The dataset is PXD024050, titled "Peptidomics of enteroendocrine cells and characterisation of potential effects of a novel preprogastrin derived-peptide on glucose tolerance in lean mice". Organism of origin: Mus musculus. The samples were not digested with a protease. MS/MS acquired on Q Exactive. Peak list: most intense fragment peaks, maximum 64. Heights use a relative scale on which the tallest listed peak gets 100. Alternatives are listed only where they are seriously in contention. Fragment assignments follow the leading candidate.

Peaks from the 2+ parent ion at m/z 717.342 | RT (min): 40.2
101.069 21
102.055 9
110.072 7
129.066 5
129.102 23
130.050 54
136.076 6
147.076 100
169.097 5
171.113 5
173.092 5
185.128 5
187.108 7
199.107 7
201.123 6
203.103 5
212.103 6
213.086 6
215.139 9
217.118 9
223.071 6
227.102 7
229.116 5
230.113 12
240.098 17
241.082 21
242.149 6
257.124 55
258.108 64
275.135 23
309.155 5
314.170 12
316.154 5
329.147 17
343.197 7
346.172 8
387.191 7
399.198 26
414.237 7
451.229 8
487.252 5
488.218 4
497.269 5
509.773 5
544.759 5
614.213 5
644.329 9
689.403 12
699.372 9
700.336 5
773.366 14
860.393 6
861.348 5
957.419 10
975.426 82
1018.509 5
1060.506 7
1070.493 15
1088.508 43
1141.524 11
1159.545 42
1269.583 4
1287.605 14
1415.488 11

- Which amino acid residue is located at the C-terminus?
  Q (glutamine).

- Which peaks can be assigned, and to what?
  102.055,E immonium
129.066,y1-18
130.050,y1-17
147.076,y1
173.092,internal AT
185.128,internal LA
201.123,internal DL-28
229.116,internal DL
257.124,y2-18
258.108,y2-17
275.135,y2
329.147,y3-17
343.197,b3
346.172,y3
387.191,b7^2
414.237,b4
488.218,b9^2
497.269,b5-18
544.759,b10^2
644.329,b6
773.366,b7
860.393,b8
957.419,b9-18
975.426,b9
1070.493,b10-18
1088.508,b10
1159.545,b11
1287.605,b12

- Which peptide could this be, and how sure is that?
  KVDATEESDLAQQ, probability 99%

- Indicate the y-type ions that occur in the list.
  y1, y2 and y3.